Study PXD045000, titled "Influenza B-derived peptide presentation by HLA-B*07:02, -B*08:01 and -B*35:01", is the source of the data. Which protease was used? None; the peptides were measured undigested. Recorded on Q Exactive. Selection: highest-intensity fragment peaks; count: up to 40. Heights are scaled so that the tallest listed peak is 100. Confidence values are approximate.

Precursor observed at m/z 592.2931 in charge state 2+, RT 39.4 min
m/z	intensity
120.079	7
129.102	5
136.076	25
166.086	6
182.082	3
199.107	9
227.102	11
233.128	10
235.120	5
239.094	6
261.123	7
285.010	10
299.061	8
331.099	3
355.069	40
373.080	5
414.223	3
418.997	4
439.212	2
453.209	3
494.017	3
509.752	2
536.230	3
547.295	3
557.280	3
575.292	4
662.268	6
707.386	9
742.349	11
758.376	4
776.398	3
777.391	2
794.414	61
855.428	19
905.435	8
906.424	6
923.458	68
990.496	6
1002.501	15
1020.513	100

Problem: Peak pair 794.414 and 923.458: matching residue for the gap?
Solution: The separation is 129.044, consistent with glutamate (E) at residue mass 129.043.

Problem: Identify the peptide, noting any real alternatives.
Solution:
#1 YPESNSRAIF	very high, 99%

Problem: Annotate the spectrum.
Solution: 120.079 (immonium F), 136.076 (immonium Y), 166.086 (y1), 199.107 (int. PE-CO), 227.102 (int. PE), 233.128 (a2), 261.123 (b2), 453.209 (b8 2+), 509.752 (b9 2+), 707.386 (y6), 776.398 (y7-H2O), 777.391 (y7-NH3), 794.414 (y7), 906.424 (y8-NH3), 923.458 (y8), 1002.501 (y9-H2O), 1020.513 (y9)

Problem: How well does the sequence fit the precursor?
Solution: Since the calculated m/z is 592.2907, the error works out to +4.0 ppm.

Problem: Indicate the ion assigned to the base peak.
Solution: m/z 1020.513 is identified as y9, representing the last 9 residues (PESNSRAIF), charge 1+.